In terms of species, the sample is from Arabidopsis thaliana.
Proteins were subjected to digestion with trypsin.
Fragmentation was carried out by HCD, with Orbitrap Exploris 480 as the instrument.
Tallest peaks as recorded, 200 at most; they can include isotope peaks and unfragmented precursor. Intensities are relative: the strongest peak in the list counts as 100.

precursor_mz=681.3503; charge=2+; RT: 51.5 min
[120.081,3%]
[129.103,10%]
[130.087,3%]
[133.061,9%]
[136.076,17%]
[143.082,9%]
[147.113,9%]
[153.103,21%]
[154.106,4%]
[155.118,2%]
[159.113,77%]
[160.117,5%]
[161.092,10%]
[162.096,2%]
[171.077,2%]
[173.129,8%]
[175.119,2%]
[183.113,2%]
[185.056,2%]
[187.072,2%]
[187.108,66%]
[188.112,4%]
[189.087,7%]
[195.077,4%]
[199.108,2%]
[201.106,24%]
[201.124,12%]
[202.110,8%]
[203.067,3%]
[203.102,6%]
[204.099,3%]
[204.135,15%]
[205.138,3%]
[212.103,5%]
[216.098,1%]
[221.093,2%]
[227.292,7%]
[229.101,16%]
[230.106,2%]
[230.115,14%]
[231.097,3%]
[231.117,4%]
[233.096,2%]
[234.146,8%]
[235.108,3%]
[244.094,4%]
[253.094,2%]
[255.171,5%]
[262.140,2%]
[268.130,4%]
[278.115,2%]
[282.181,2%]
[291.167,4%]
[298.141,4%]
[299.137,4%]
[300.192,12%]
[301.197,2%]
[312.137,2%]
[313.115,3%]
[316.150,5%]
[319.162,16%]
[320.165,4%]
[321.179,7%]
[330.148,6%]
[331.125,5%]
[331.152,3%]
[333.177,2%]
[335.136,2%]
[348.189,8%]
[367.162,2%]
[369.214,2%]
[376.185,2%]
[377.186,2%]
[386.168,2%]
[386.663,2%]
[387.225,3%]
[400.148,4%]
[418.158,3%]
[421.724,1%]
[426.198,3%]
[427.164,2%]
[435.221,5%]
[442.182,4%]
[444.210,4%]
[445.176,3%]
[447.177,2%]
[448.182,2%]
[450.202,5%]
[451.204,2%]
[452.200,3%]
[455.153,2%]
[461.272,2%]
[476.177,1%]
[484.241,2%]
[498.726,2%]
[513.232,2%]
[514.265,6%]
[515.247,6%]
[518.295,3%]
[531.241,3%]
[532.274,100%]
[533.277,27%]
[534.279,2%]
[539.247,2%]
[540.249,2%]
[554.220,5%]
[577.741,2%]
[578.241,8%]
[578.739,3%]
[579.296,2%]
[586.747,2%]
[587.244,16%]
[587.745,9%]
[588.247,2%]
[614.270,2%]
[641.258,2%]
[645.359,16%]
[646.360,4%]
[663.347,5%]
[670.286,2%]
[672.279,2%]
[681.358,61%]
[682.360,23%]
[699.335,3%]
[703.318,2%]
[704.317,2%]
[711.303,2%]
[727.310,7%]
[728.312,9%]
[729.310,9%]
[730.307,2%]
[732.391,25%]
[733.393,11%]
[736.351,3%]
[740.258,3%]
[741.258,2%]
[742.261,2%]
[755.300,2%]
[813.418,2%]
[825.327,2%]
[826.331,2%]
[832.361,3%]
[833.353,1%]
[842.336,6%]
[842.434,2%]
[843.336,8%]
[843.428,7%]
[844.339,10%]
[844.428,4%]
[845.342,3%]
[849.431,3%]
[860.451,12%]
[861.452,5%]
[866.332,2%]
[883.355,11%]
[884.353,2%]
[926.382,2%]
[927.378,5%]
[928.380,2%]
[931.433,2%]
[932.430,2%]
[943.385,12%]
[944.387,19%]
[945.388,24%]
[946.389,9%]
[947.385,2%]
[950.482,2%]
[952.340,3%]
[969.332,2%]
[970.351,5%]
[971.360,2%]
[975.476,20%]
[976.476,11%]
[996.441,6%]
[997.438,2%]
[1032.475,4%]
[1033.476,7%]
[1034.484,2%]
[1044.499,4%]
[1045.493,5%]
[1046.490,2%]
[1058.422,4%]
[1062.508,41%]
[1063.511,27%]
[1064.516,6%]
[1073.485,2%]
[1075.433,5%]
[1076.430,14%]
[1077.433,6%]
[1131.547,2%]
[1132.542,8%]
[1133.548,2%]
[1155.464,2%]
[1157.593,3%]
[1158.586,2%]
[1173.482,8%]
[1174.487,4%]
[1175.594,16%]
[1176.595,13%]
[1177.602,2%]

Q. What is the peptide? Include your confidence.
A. SVLSDQSLPNSSK 0.99

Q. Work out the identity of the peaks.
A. 532.274 -> y5, 159.113 -> a2, 187.108 -> b2, 1062.508 -> y10, 1063.511 -> y10 iso1, 533.277 -> y5 iso1, 732.391 -> y7, 975.476 -> y9, 645.359 -> y6, 1175.594 -> y11, 1176.595 -> y11 iso1, 300.192 -> b3, 860.451 -> y8, 201.124 -> internal-LS, 976.476 -> y9 iso1, 733.393 -> y7 iso1, 129.103 -> y1-18, 147.113 -> y1, 173.129 -> internal-LS-28, 234.146 -> y2, 843.428 -> y8-17, 321.179 -> y3, 514.265 -> y5-18, 515.247 -> y5-17, 1064.516 -> y10 iso2, 435.221 -> y4, 861.452 -> y8 iso1, 212.103 -> internal-PN, 331.125 -> internal-SDQ, 1045.493 -> y10-18 iso1, 316.150 -> internal-LSD, 160.117 -> a2 iso1, 188.112 -> b2 iso1, 299.137 -> internal-PNS, 298.141 -> internal-LSD-18, 1044.499 -> y10-18, 646.360 -> y6 iso1, 444.210 -> internal-LSDQ, 844.428 -> y8-17 iso1, 244.094 -> internal-DQ, 130.087 -> y1-17, 313.115 -> internal-SDQ-18, 203.067 -> internal-SD, 1157.593 -> y11-18, 699.335 -> b7-18, 387.225 -> b4, 418.158 -> internal-SDQS, 484.241 -> b5-18, 534.279 -> y5 iso2, 301.197 -> b3 iso1, 386.168 -> internal-PNSS, 183.113 -> internal-LS-18, 842.434 -> y8-18, 1177.602 -> y11 iso2, 369.214 -> b4-18, 282.181 -> b3-18, 579.296 -> y11-18^2, 185.056 -> internal-SD-18, 1046.490 -> y10-18 iso2, 216.098 -> internal-QS, 421.724 -> y8-18^2

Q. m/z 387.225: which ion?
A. Ion: b4. m/z: 387.225. Corresponds to the first 4 residues (SVLS), charge 1+.